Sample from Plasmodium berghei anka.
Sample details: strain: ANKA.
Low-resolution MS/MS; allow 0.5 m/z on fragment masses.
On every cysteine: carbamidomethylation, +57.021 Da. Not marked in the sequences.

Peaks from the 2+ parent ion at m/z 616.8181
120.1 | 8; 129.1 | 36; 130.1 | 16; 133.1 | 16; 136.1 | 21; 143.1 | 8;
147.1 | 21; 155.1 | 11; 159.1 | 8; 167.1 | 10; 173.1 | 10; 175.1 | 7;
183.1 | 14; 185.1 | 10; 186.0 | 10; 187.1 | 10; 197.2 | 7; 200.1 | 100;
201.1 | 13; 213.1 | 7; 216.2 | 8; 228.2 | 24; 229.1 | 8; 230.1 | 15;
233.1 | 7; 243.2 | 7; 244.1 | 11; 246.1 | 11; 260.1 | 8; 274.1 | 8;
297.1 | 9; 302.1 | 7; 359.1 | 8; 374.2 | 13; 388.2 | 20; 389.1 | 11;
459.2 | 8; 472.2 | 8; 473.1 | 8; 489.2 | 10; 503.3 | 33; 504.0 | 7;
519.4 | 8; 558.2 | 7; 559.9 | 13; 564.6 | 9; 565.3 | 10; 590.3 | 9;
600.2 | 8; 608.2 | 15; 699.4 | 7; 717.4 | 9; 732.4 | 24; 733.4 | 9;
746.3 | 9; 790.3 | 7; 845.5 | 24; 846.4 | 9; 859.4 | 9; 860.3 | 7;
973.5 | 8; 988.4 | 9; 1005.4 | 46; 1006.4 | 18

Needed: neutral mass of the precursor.
Neutral mass = 2 × (m/z − 1.00728) = 1231.622 Da.

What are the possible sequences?
NICIDKDNLK [99%]

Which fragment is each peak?
  200.1 a2
  1005.4 y8
  129.1 y1-H2O
  503.3 y8++
  845.5 y7
  732.4 y6
  228.2 b2
  147.1 y1
  388.2 b3
  1006.4 y8 isotope
  559.9 y9++
  374.2 y3
  489.2 y4
  988.4 y8-NH3
  859.4 b7
  733.4 y6 isotope
  846.4 y7 isotope
  973.5 b8
  472.2 y4-NH3
  260.1 y2
  243.2 y2-NH3

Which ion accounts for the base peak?
m/z 200.1 represents a2, namely the first 2 residues (NI), charge 1+, minus CO.

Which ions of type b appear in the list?
b2, b3, b7 and b8.

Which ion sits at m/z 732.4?
m/z 732.4 represents y6, namely the last 6 residues (DKDNLK), charge 1+.

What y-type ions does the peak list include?
y1, y2, y3, y4, y6, y7, y8 and y9.